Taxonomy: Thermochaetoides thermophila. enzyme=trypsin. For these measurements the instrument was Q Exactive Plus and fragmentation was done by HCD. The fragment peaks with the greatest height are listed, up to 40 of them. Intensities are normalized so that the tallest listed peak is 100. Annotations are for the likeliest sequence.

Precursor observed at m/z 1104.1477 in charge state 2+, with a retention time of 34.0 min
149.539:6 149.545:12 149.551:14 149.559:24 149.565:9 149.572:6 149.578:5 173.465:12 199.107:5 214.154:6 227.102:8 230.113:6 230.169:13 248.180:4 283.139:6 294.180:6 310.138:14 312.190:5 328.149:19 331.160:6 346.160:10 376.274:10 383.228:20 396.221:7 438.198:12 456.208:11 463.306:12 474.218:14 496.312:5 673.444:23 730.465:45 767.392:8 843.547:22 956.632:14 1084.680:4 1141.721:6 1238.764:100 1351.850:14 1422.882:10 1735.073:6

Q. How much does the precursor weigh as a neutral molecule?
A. Take the m/z, subtract 1.00728, multiply what remains by 2, and you get 2206.281 Da.

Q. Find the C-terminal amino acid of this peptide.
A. Lysine, symbol K.

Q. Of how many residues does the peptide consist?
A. A total of 19 residues.

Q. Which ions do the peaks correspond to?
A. 199.107 is PT internal, 227.102 is b2-H2O, 230.113 is TQ internal, 230.169 is whole tag, 283.139 is PGQ internal, 294.180 is PTL-H2O internal, 312.190 is PTL internal, 328.149 is b3-H2O, 331.160 is TTQ internal, 346.160 is b3, 376.274 is y1, 383.228 is PTLA internal, 396.221 is LPGQ internal, 456.208 is b4-H2O, 463.306 is y2, 474.218 is b4, 496.312 is PTLAL internal, 673.444 is y4, 730.465 is y5, 767.392 is b7-H2O, 843.547 is y6, 956.632 is y7, 1084.680 is y8, 1141.721 is y9, 1238.764 is y10, 1351.850 is y11, 1422.882 is y12

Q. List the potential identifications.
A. [Acetyl]-TTTQPTLALPGQLLGPISK[TMT6plex]
Confidence in the match: 0.99
Close rivals: none in contention

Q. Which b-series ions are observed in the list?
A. b3 and b4.